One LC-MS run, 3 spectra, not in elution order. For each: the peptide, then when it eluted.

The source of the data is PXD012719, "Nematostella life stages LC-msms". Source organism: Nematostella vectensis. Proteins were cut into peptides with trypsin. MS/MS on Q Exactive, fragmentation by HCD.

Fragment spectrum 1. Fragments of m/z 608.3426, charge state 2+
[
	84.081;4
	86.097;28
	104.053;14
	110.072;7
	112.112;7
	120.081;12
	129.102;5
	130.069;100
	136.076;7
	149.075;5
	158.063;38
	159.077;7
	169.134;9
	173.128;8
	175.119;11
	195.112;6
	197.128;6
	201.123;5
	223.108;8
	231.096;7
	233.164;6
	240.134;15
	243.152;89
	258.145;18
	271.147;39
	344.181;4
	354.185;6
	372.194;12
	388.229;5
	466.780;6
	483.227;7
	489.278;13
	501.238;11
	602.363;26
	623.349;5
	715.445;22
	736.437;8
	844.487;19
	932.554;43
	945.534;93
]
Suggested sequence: (+26.02)-MITEIITNVR (85%)
Labelled peaks: 86.10: Imm-L/I | 104.05: Imm-M | 130.07: a1 | 158.06: b1 | 175.12: y1 | 231.10: internal TE | 243.15: a2 | 271.15: b2 | 344.18: internal ITE | 354.19: b3-H2O | 372.19: b3 | 388.23: y3 | 483.23: b4-H2O | 489.28: y4 | 501.24: b4 | 602.36: y5 | 715.45: y6 | 844.49: y7 | 945.53: y8
Retention time: 121.3 min

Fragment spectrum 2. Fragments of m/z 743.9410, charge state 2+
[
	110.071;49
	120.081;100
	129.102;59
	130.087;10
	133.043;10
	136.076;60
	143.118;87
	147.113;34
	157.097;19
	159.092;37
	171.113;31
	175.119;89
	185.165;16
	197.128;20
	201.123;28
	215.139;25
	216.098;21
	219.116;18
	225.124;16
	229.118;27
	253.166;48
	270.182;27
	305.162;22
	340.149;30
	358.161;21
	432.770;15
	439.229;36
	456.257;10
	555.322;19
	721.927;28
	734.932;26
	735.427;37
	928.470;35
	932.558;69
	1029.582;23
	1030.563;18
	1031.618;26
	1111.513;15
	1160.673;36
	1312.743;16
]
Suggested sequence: (+57.02)-LREVPVLSTLFR (85%)
Labelled peaks: 120.08: Imm-F | 143.12: a1 | 171.11: b1 | 175.12: y1 | 197.13: internal VP | 201.12: internal LS | 215.14: internal TL | 229.12: internal EV | 305.16: y2-NH3 | 432.77: b7 2+ | 439.23: b3-NH3 | 456.26: b3 | 555.32: b4 | 734.93: precursor-H2O 2+ | 735.43: precursor-NH3 2+ | 932.56: y8 | 1031.62: y9 | 1160.67: y10 | 1312.74: b11
Retention time: 106.0 min

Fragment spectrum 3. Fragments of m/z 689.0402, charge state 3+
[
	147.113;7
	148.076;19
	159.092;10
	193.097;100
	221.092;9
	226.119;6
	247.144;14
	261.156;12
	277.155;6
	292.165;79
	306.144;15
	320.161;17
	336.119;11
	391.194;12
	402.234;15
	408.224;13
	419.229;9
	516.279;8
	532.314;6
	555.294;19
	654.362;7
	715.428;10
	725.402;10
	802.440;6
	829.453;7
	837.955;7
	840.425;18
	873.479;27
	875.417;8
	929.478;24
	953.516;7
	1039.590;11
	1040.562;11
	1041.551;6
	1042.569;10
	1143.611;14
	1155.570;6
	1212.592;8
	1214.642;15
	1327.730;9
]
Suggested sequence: (+57.02)-YVAAYLLATLGNNKNPSAK (85%)
Labelled peaks: 147.11: y1 | 193.10: a1 | 221.09: b1 | 277.16: internal YL | 292.17: a2 | 306.14: internal AAY | 320.16: b2 | 391.19: b3 | 402.23: y4 | 419.23: internal AAYL | 516.28: y5 | 802.44: y15 2+ | 829.45: y16-NH3 2+ | 837.96: y16 2+ | 873.48: y17 2+ | 929.48: y9 | 1042.57: y10 | 1143.61: y11 | 1214.64: y12 | 1327.73: y13
Retention time: 104.8 min